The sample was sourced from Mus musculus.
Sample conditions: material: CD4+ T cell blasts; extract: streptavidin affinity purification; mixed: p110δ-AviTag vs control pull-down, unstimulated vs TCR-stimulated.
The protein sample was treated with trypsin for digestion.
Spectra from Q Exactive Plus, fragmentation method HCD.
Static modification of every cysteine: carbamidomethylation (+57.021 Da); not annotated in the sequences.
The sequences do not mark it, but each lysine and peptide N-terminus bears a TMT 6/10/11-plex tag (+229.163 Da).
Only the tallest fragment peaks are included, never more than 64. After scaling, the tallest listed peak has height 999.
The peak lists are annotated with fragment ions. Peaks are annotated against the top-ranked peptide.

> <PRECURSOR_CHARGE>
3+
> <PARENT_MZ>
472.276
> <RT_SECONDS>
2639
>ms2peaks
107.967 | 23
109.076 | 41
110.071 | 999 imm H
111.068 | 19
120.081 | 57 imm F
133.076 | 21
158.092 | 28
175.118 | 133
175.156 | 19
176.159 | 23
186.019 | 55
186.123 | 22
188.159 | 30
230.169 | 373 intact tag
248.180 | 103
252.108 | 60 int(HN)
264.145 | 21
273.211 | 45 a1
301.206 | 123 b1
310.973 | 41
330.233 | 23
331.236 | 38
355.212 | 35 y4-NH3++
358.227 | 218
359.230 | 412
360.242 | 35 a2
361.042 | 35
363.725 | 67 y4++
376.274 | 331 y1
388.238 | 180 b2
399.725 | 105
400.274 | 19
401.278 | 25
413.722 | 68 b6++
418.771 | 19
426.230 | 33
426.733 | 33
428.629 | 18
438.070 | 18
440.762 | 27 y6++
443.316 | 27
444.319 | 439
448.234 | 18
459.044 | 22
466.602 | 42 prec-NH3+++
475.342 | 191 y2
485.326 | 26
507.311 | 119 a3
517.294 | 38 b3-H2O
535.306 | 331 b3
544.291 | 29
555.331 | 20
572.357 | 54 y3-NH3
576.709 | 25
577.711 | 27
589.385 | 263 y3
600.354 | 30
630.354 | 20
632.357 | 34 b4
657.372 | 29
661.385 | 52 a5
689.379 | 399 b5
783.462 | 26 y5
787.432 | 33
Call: ASFPGHNVK (prob. 99%)
Modified residues: only the fixed ones
Formula: C59[13C]8H105N15[15N]2O16
Share of listed intensity explained: 63%
Backbone bonds with an ion: 8 of 8
Protein's organism: Mus musculus
Measured neutral mass: 1413.806 Da